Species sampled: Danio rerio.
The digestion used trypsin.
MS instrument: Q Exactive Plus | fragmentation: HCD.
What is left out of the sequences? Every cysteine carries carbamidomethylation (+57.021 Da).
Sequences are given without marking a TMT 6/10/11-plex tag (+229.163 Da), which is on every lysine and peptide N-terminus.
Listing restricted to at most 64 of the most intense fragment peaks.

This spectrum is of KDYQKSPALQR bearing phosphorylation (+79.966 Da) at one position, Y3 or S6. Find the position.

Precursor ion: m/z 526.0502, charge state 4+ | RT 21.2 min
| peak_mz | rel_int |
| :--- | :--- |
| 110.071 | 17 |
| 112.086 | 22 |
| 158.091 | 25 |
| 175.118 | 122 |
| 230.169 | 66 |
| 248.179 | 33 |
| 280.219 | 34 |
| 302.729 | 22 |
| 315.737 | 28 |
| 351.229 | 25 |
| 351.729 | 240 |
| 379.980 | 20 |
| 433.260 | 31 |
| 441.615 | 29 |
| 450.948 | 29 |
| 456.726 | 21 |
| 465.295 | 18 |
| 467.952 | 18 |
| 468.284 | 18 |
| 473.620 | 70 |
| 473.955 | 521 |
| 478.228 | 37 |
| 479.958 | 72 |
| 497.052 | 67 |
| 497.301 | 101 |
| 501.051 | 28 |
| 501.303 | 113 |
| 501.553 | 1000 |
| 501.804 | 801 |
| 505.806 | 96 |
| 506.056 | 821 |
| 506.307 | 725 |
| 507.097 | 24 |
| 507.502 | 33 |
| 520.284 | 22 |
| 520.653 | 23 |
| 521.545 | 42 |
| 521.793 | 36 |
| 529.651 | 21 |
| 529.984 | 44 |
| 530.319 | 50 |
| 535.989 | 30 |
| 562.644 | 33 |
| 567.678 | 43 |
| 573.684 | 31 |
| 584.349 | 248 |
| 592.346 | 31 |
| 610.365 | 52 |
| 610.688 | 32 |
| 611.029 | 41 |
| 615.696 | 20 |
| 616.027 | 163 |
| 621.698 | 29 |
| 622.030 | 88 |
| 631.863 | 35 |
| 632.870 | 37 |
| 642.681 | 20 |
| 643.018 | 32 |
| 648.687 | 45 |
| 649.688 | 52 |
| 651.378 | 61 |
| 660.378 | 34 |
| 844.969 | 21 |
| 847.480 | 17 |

b(3)(2+) at 433.260 and b(5)(3+) at 450.948 can be explained by S6 but not by Y3. Site: S6. Peptide: KDYQKS[+79.9663]PALQR.

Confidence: high
Annotated peaks: 175.118 y(1); 584.349 y(5); 351.729 b(2)(2+); 433.260 b(3)(2+); 450.948 b(5)(3+); 562.644 b(8)(3+); 643.018 b(10)(3+); 158.091 y(1)-17; 651.378 y(9)-98(2+); 501.553 p-98(4+); 521.545 p-18(4+); 521.793 p-17(4+); 112.086 immonium R-17; 230.169 cleaved tag; 501.804 p-98(4+) iso1